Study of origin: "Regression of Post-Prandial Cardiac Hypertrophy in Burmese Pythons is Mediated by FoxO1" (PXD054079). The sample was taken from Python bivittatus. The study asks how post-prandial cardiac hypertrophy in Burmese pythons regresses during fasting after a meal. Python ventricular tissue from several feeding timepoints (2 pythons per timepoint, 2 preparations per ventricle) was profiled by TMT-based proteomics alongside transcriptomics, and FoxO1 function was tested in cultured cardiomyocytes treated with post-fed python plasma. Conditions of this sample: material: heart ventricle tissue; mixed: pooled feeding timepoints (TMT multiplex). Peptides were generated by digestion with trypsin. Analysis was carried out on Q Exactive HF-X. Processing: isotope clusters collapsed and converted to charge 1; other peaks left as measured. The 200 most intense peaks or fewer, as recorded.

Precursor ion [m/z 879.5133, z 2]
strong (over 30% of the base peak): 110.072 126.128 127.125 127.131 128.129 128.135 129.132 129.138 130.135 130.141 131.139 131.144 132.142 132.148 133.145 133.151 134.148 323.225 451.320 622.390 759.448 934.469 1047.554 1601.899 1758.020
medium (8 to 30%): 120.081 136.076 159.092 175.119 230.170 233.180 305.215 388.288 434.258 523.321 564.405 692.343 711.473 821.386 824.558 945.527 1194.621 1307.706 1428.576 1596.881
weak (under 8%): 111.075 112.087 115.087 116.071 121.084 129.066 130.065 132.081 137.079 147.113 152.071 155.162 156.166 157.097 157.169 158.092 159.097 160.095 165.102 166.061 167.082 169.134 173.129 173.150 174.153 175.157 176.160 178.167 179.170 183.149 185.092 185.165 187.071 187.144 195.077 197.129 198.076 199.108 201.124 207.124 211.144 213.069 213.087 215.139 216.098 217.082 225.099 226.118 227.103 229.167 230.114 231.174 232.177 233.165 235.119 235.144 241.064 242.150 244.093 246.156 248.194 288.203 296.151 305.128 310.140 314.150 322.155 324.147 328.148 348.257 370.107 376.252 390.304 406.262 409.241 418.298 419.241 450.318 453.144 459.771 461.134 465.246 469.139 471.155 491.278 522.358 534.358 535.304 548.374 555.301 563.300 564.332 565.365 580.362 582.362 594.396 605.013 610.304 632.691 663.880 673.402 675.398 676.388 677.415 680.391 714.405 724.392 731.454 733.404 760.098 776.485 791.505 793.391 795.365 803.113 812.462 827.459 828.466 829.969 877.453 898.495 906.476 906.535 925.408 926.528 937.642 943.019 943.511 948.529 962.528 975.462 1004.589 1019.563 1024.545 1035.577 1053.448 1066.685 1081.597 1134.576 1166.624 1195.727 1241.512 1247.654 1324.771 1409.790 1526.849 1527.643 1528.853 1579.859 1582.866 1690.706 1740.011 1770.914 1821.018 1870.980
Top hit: (+304.21)-EEEELIFLK(+304.21) (prob. 99%)
PTMs: a TMTpro tag on the N-terminus and a TMTpro tag on K9; Elemental formula: C69[13C]14H134N12[15N]4O24; Theoretical neutral mass: 1757.0108 Da; Mass error: +0.7 ppm; Matched intensity: 73%; Backbone bonds with an ion: 8 of 8; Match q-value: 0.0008; Precursor neutral mass: 1757.012 Da
Annotated peaks: {"451.320": "y1", "564.405": "y2", "711.473": "y3", "824.558": "y4", "937.642": "y5", "1066.685": "y6", "1195.727": "y7", "1324.771": "y8", "434.258": "b1", "563.300": "b2", "692.343": "b3", "821.386": "b4", "934.469": "b5", "1047.554": "b6", "1194.621": "b7", "1307.706": "b8", "406.262": "a1", "535.304": "a2", "793.391": "a4", "906.476": "a5", "1019.563": "a6", "1166.624": "a7", "1758.020": "prec", "120.081": "imm. F", "305.215": "whole tag", "126.128": "reporter", "127.125": "reporter", "127.131": "reporter", "128.129": "reporter", "128.135": "reporter", "129.132": "reporter", "129.138": "reporter", "130.135": "reporter", "130.141": "reporter", "131.139": "reporter", "131.144": "reporter", "132.142": "reporter", "132.148": "reporter", "133.145": "reporter", "133.151": "reporter", "134.148": "reporter", "121.084": "imm. F M+1"}